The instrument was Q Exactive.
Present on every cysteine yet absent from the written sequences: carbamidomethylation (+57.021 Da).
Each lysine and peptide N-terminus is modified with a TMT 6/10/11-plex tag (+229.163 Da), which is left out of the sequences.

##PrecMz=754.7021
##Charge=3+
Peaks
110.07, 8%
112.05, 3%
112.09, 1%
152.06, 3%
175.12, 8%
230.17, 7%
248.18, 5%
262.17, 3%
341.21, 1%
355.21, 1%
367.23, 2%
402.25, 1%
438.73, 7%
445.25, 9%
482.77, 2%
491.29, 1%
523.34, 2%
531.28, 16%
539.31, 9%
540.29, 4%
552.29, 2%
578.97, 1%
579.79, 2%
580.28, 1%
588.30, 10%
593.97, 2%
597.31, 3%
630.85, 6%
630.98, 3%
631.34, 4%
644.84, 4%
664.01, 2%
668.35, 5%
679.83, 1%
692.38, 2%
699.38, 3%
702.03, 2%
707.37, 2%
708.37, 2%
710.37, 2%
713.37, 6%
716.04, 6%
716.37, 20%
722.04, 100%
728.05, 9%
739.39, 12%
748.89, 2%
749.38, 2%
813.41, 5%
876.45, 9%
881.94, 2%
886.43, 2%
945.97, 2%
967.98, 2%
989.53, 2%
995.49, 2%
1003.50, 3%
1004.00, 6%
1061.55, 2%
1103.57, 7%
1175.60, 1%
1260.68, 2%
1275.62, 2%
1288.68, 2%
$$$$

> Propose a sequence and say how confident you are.
* HRWPT[+79.9663]GDNIHAEHQVR, 99%

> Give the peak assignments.
175.12 (y1) | 402.25 (y3) | 539.31 (y4) | 668.35 (y5) | 739.39 (y6) | 876.45 (y7) | 438.73 (y7²⁺) | 989.53 (y8) | 1103.57 (y9) | 552.29 (y9²⁺) | 1275.62 (y11) | 367.23 (b1) | 523.34 (b2) | 262.17 (b2²⁺) | 355.21 (b3²⁺) | 679.83 (y12-H3PO4²⁺) | 692.38 (b3-NH3) | 445.25 (b5-H3PO4²⁺) | 1061.55 (b7-H3PO4) | 531.28 (b7-H3PO4²⁺) | 1175.60 (b8-H3PO4) | 588.30 (b8-H3PO4²⁺) | 1288.68 (b9-H3PO4) | 644.84 (b9-H3PO4²⁺) | 713.37 (b10-H3PO4²⁺) | 748.89 (b11-H3PO4²⁺) | 813.41 (b12-H3PO4²⁺) | 881.94 (b13-H3PO4²⁺) | 945.97 (b14-H3PO4²⁺) | 722.04 (precursor-H3PO4³⁺) | 110.07 (imm H) | 112.09 (imm R-NH3) | 230.17 (tag ion) | 749.38 (b11-H3PO4²⁺ isotope)

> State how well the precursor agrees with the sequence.
Calculation gives m/z 754.7008, hence an error of +1.7 ppm.